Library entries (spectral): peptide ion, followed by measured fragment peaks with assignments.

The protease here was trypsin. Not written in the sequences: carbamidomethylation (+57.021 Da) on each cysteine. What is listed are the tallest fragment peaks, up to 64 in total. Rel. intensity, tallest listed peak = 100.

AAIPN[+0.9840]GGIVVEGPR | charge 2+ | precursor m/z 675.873
115.087:2 [a2]
143.081:5 [b2]
175.118:1 [y1]
185.092:8 [int PN[+0.9840]-CO]
211.144:4 [int IP]
213.087:19 [int PN[+0.9840]]
214.328:8
256.165:3 [b3]
270.108:6 [int PN[+0.9840]G]
272.171:2 [y2]
309.119:6
327.129:12 [int PN[+0.9840]GG]
329.192:20 [y3]
394.208:3
412.218:12
422.202:4
440.213:13 [int PN[+0.9840]GGI]
458.235:9 [y4]
511.286:2
521.272:1
539.283:10 [int PN[+0.9840]GGIV]
548.292:51 [y11 2+]
557.302:19 [y5]
604.832:4 [y12 2+]
638.350:3
656.371:42 [y6]
767.391:2
769.455:8 [y7]
823.371:2
826.475:8 [y8]
883.497:51 [y9]
998.524:36 [y10]
1008.513:3
1077.568:2 [y11-H2O]
1095.577:100 [y11]
Assignment confidence: 99%

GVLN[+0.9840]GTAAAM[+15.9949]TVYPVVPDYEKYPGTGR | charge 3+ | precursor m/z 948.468
120.081:5
129.102:27 [a2]
136.075:17 [immonium Y]
147.113:5
157.097:16 [b2]
169.133:8 [int PV-CO]
175.119:6 [y1]
197.128:16 [int PV]
201.123:5 [int TV]
229.117:7 [int LN[+0.9840]]
249.090:6 [int M[+15.9949]T]
251.102:8 [int DY-CO]
261.123:5 [int YP]
270.180:6 [b3]
279.097:5 [int DY]
296.197:13 [int PVV]
327.129:5
348.157:6 [int M[+15.9949]TV]
360.190:5 [int VYP]
373.153:6
385.207:5 [b4]
401.184:5
412.254:5
416.177:4
459.259:10 [int VYPV]
472.221:11
483.219:6
487.261:39 [y5]
490.231:5
505.191:5 [int PDYE]
525.264:5 [b6-H2O]
543.265:5
564.246:5
578.289:5
596.300:8 [b7-H2O]
614.312:5 [b7]
633.291:5 [y6-NH3]
641.805:52 [y11 2+]
650.324:16 [y6]
667.340:6 [b8-H2O]
691.340:18 [y12 2+]
778.419:12 [y7]
789.399:47 [y14 2+]
816.352:6
870.930:31 [y15 2+]
907.460:6 [y8]
920.962:6
971.487:7
1045.003:7
1048.531:5
1070.523:15 [y9]
1080.527:10
1083.543:5 [y20-CH4SO 2+]
1085.523:7 [b12-H2O]
1115.545:7 [y20 2+]
1116.043:11 [y20 2+ 13C]
1151.057:6 [y21 2+]
1185.548:5 [y10]
1282.603:100 [y11]
1288.097:4
1381.671:13 [y12]
1577.791:59 [y14]
1740.858:19 [y15]
1741.859:23 [y15 13C]
Assignment confidence: 98%

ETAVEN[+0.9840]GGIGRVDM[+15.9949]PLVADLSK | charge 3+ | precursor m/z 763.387
120.081:30
126.055:16
129.102:15 [y1-H2O]
129.330:8
130.086:14 [y1-NH3]
136.076:14
140.071:26
143.118:38 [int AV-CO]
147.113:29 [y1]
171.113:12 [int AV]
181.061:32
185.092:28
195.076:29
197.128:10
203.102:13 [a2]
213.087:53 [b2-H2O]
215.139:34
217.082:17
223.940:8
229.118:26 [int VE]
231.097:9 [b2]
231.974:8
234.145:50 [y2]
238.119:36
266.113:31
284.124:88 [b3-H2O]
302.135:51 [b3]
347.230:50 [y3]
355.198:80
373.209:16 [a4]
383.192:35 [b4-H2O]
401.202:9 [b4]
462.256:27 [y4]
533.295:48 [y5]
632.359:29 [y6]
708.881:16 [y13 2+]
770.379:10
790.442:38 [y16-CH4SO 2+]
793.932:28 [y15 2+]
822.439:49 [y16 2+]
842.498:11 [y8]
847.957:65 [y17-CH4SO 2+]
879.955:87 [y17 2+]
903.969:10
912.477:88 [y18-CH4SO 2+]
935.470:43 [y18-H2O 2+]
944.477:75 [y18 2+]
944.979:100 [y18 2+ 13C]
962.014:12 [y19-CH4SO 2+]
994.014:13 [y19 2+]
994.511:49
998.032:12
1008.497:10
1013.013:16
1030.029:10
1127.576:14
1233.651:10
1253.604:26
1355.636:10
Assignment confidence: 98%

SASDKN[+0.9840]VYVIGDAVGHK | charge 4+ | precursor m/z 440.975
110.071:38 [immonium H]
113.071:25
120.081:29
129.102:49 [y1-H2O]
130.086:18 [y1-NH3]
131.081:85 [a2]
136.076:97 [immonium Y]
143.118:16
147.113:29 [y1]
157.133:10
159.076:38 [b2]
161.074:19
167.081:25
171.113:13
175.119:46
185.165:28
195.076:26
195.087:23
196.060:13
199.180:41
201.123:14
213.086:10
215.290:19
227.175:11
235.144:23
259.074:14
261.070:11
263.139:11
266.161:13 [y2-H2O]
284.171:21 [y2]
288.203:38
291.166:15
304.095:14
341.193:41 [y3]
346.106:11
347.110:12
398.718:10 [y8 2+]
401.286:42
446.186:12 [int SDKN[+0.9840]]
508.275:10
511.299:24 [y5]
514.370:14
515.762:18
529.273:12
537.239:13
545.256:12
559.277:17 [b11-H2O 2+]
601.402:44
602.405:44
603.407:52
604.259:18 [b6]
604.302:17
626.323:20 [y6]
665.332:10 [y7-H2O]
673.330:19
673.834:21
683.346:100 [y7]
703.322:22 [b7]
708.319:23
767.363:14
796.430:40 [y8]
807.386:15
866.387:11 [b8]
893.455:18
Assignment confidence: 95%